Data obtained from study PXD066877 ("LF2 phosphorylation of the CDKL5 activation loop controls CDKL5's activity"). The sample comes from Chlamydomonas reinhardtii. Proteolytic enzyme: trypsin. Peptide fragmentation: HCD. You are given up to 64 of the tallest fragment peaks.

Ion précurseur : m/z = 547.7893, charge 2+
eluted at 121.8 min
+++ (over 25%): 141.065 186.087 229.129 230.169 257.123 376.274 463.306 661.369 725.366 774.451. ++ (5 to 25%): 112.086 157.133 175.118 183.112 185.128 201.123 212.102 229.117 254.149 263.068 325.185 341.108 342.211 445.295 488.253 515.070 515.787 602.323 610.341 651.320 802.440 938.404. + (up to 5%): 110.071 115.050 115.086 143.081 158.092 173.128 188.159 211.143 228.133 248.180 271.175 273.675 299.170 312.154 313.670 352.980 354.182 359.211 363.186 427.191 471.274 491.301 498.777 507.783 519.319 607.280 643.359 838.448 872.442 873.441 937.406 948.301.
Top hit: GGAALDM(+15.99)SK(+229.16)
Confidence: 99%
Modifications: oxidation on M7 and a TMT 6/10/11-plex tag on K9
Chemical formula: C42[13C]4H80N11[15N]O16S
Precursor error: -0.0 ppm
Explained intensity: 63%
Bond coverage: 7 of 8
Measured neutral mass: 1093.564 Da
Order taken from the database: none
Assignments:
- b2, 115.05
- a3, 158.09
- b3, 186.09
- a4, 229.13
- whole tag, 230.17
- b4, 257.12
- y4-H2O++, 354.18
- y4++, 363.19
- y1, 376.27
- y2-H2O, 445.30
- y2, 463.31
- precursor-CH4SO++, 515.79
- y3, 610.34
- y4-CH4SO, 661.37
- y4, 725.37
- y5-CH4SO, 774.45
- y5, 838.45